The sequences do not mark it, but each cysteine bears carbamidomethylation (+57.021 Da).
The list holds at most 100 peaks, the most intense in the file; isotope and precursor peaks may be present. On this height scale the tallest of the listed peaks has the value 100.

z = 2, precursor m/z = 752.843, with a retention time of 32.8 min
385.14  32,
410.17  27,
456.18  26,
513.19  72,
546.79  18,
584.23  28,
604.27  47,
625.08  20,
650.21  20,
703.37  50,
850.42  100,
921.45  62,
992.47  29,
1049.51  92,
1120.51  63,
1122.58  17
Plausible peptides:
1) [Gln->pyro-Glu]-QSGEAGAAFVNSGGNR | high
Molecular formula: C61H93N21O24
Monoisotopic mass: 1503.6702 Da
Explained intensity: 66%
Backbone bonds with an ion: 6 of 15
Annotated peaks:
385.14 b4
513.19 b6
584.23 b7
604.27 y6
850.42 y8
921.45 y9
992.47 y10
1049.51 y11

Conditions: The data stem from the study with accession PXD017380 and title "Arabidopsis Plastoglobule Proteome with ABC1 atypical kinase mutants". Source organism: Arabidopsis thaliana. Conditions of this sample: strain: Col-0; time: 2.5 weeks growth; medium: soil, 16 hour photoperiod. The protein sample was treated with trypsin for digestion. Mass spectrometer: Q Exactive.